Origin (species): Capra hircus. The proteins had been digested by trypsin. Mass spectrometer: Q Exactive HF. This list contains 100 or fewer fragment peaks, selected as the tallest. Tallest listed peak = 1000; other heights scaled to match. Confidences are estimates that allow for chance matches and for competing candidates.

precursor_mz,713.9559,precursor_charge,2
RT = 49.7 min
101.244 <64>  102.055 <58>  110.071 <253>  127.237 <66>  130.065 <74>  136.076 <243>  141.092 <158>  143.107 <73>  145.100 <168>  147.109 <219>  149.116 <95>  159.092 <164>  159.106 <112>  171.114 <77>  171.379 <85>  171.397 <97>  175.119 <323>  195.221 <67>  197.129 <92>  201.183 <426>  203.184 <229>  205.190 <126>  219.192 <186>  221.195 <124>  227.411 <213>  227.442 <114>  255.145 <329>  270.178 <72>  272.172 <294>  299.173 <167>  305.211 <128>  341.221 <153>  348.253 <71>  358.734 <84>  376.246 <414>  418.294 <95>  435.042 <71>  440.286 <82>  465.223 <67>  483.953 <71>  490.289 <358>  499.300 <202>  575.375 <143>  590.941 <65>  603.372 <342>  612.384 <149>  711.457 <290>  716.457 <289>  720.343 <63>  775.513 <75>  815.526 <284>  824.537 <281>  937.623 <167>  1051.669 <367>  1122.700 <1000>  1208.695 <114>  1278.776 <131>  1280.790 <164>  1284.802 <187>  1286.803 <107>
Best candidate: [+304.2054]-ANLIVLGAVPR
Posterior probability: 0.99
PTMs: an iTRAQ 8-plex tag on the N-terminus
Theoretical neutral mass: 1425.8974 Da
Explained intensity: 43%
Bonds covered: 8 of 10
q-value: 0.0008
Ions assigned:
- 175.12: y1
- 272.17: y2
- 499.30: y5
- 612.38: y6
- 711.46: y7
- 824.54: y8
- 937.62: y9
- 1051.67: y10
- 376.25: b1
- 490.29: b2
- 603.37: b3
- 716.46: b4
- 815.53: b5
- 255.15: y2-NH3
- 348.25: a1
- 575.38: a3
- 341.22: internal NLI
- 440.29: internal NLIV
- 305.21: tag ion